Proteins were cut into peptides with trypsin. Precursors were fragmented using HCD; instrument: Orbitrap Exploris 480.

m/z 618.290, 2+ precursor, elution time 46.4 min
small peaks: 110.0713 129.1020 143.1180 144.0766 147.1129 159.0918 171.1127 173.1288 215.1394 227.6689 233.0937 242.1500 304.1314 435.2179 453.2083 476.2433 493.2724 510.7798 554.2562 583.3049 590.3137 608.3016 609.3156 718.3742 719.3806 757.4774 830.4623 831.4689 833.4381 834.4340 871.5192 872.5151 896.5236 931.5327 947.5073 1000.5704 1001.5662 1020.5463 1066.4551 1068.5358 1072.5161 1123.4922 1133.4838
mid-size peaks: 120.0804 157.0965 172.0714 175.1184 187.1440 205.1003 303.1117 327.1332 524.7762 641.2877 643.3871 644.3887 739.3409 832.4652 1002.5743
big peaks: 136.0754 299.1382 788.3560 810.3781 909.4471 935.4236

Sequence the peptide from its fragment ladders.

The precursor is at m/z 618.290, its charge is 2+, and its neutral mass is 1234.565 Da.

y series, read from the C-terminus, starting from water plus a proton (19.018):
y1 147.1129: +128.0951 = K
y(n) 493.2724: +346.1595 = an open gap
y(n) 608.3016: +115.0292 = D
y(n) 739.3409: +131.0393 = M
y(n) 810.3781: +71.0372 = A
y(n) 909.4471: +99.0690 = V
y(n) 1072.5161: +163.0690 = Y
Delta (MH+ - last y): 163.06 = Y

So far the sequence reads YYVAMD[346.1595 Da]K, with masses in place of the unread parts.

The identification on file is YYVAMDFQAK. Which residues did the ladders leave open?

- FQA: calculated 346.164, observed 346.1595
Peptide mass: 1234.569 Da (calculated).

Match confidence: confident
Identified fragments: 147.1129 = y1+, 493.2724 = y4+, 608.3016 = y5+, 739.3409 = y6+, 810.3781 = y7+, 909.4471 = y8+, 1072.5161 = y9+, 327.1332 = b2+, 129.1020 = y1-H2O+, 299.1382 = a2+, 120.0804 = immonium F, 136.0754 = immonium Y